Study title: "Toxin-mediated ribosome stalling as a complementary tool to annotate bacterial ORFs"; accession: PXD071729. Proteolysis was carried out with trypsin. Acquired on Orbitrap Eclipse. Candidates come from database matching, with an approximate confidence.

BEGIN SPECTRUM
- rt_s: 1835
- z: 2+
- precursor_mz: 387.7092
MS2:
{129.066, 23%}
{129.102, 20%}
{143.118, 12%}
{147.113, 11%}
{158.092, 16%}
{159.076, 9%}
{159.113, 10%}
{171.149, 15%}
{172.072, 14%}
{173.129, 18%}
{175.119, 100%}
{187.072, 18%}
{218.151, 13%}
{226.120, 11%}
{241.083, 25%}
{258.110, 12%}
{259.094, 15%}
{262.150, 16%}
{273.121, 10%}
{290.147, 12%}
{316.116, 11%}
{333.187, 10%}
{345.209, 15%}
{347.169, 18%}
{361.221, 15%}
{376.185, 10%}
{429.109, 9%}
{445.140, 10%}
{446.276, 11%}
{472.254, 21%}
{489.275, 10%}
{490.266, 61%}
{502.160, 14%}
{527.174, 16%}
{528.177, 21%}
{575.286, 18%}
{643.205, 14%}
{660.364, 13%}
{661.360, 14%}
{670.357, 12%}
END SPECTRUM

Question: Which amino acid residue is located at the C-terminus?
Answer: Residue: arginine (R).

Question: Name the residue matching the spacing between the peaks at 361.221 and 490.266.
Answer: A difference of 129.045 is observed; it matches glutamate (E), residue mass 129.043.

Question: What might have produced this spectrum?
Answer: NGIEVSR
Assignment confidence: 0.99

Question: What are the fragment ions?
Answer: 158.092 = y1-NH3, 172.072 = b2, 175.119 = y1, 262.150 = y2, 361.221 = y3, 472.254 = y4-H2O, 490.266 = y4, 660.364 = y6